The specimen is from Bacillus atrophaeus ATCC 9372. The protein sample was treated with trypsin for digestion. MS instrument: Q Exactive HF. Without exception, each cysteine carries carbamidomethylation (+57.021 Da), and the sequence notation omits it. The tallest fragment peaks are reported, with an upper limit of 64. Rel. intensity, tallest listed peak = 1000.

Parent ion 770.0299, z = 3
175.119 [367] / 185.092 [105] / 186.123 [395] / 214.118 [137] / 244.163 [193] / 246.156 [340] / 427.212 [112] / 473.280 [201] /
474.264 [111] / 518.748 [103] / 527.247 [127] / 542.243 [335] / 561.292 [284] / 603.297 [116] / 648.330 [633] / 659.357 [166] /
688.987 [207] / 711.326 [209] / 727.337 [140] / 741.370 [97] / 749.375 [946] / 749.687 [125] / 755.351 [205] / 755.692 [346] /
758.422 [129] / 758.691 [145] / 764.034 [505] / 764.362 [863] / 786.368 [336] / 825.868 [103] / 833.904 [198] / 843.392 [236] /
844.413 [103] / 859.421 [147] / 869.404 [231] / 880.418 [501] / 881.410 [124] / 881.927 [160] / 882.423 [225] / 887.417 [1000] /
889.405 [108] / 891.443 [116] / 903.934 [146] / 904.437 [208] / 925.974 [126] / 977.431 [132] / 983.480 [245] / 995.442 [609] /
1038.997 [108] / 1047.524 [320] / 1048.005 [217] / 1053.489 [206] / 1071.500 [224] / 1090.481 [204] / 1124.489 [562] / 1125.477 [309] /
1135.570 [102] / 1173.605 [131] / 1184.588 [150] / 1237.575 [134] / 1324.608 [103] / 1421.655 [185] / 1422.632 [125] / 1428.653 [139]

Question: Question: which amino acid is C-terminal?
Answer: Arginine (R)

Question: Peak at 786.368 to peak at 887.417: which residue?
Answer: Observed difference: 101.049. Matching residue: threonine (T). Residue mass: 101.048.

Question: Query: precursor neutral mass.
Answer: With 1.00728 as the proton mass, (m/z − 1.00728) × 3 = 2307.068 Da.

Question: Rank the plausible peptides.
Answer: ALDRDSQTPSLEDMTSSAIDR
Confidence: near certain
Not ruled out: none in contention

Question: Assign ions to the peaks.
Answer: y1 (175.119), int. PS (185.092), y4 (474.264), b10-H2O++ (527.247), int. PSLED (542.243), y5 (561.292), y6 (648.330), y13++ (711.326), y7 (749.375), precursor-H2O+++ (764.034), precursor-NH3+++ (764.362), b7 (786.368), a8 (859.421), y16++ (869.404), y8 (880.418), b8 (887.417), y9-H2O (977.431), y9 (995.442), b10-H2O (1053.489), b10 (1071.500), y10 (1124.489), b11 (1184.588), y11 (1237.575), y12 (1324.608), y13 (1421.655), b13 (1428.653)

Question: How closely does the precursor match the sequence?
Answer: From the calculated m/z, 770.0289, an error of +1.3 ppm follows.